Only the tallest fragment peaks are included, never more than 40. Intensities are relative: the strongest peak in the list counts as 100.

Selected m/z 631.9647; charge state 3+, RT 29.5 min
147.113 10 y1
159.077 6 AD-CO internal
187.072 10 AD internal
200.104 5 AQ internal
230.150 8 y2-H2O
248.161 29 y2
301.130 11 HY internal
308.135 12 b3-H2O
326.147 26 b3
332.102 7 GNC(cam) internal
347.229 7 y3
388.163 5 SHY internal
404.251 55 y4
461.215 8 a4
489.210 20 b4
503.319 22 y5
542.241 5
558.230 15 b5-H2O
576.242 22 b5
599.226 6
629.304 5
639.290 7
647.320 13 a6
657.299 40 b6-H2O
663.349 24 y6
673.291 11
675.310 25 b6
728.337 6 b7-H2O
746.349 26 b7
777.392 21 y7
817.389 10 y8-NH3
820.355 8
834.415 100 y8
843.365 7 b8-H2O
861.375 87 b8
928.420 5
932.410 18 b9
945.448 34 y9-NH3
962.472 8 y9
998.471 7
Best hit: TSHYSVADAQGNC(cam)VGVTK
Assignment confidence: 0.99
Chemical formula: C78H124N24O29S; Precursor mass error: +1.9 ppm; Cleavages seen: 15 of 17; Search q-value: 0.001; Source protein: Glutathione hydrolase proenzyme (ggt, A0A0B7GPJ9); Protein positions: 406-423; Cleavage: one end was not made by the enzyme; Order not shown by the fragments: T1-H3

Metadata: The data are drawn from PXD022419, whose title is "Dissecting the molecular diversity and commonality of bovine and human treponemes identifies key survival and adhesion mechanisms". Recorded for this sample: organism: Treponema phagedenis; material: cell pellet. Digestion: trypsin. The data come from Q Exactive.